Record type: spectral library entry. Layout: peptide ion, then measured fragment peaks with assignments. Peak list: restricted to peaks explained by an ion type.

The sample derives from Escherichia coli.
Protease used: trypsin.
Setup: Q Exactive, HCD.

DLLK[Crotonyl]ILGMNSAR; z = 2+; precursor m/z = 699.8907
[158.092,8] = y1-NH3
[175.119,35] = y1
[201.123,46] = a2
[229.118,49] = b2
[282.218,22] = internal LK[Crotonyl]-CO
[310.212,37] = internal LK[Crotonyl]
[342.202,16] = b3
[423.296,12] = internal LLK[Crotonyl]
[447.231,11] = y4
[538.324,26] = b4
[578.270,10] = y5
[635.293,84] = y6
[748.377,100] = y7
[861.461,86] = y8
[1057.583,34] = y9
[1170.670,7] = y10
How sure: firm

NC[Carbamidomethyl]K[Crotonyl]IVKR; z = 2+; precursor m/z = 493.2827
[133.042,14] = immonium C(cam)
[158.092,23] = y1-NH3
[175.119,100] = y1
[275.081,23] = b2
[303.214,29] = y2
[356.247,14] = y5++
[402.284,57] = y3
[427.750,15] = y6-NH3++
[436.264,68] = y6++
[471.199,33] = b3
[484.772,27] = precursor-NH3++
[515.366,77] = y4
[711.488,88] = y5
How sure: firm

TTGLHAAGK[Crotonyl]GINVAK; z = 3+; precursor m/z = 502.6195
[110.072,53] = immonium H
[129.103,31] = y1-H2O
[130.086,100] = y1-NH3
[143.118,16] = internal GL-CO
[147.113,29] = y1
[171.113,12] = internal GL
[175.107,51] = a2
[203.103,22] = b2
[209.104,17] = internal HA
[218.150,33] = y2
[285.156,23] = internal GIN
[308.172,28] = internal GLH
[317.218,9] = y3
[379.208,12] = internal GLHA
[431.261,24] = y4
[567.323,31] = y11++
[601.367,45] = y6
[702.902,11] = y14++
[854.505,21] = y8
[925.541,18] = y9
[996.589,23] = y10
How sure: firm

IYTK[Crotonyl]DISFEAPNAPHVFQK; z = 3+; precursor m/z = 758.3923
[102.055,22] = immonium E
[120.081,87] = immonium F
[129.102,21] = y1-H2O
[130.087,15] = y1-NH3
[136.076,90] = immonium Y
[147.113,19] = y1
[201.124,12] = internal IS
[207.112,28] = internal SF-CO
[212.103,36] = internal PN
[235.108,16] = internal SF
[249.160,86] = a2
[277.118,21] = internal FE
[277.155,33] = b2
[283.141,24] = internal APN
[298.176,37] = internal TK[Crotonyl]
[312.154,24] = internal K[Crotonyl]D
[364.149,22] = internal SFE
[413.204,63] = internal TK[Crotonyl]D
[422.240,39] = y3
[425.242,14] = internal K[Crotonyl]DI
[517.251,13] = internal PNAPH
[519.280,45] = y9++
[521.310,17] = y4
[554.801,14] = y10++
[576.270,16] = internal YTK[Crotonyl]D
[616.317,20] = internal PNAPHV
[641.345,19] = y5-NH3
[689.349,16] = b5
[755.421,80] = y6
[826.462,21] = y7
[940.505,18] = y8
[1037.554,100] = y9
[1108.588,29] = y10
[1237.632,18] = y11
How sure: firm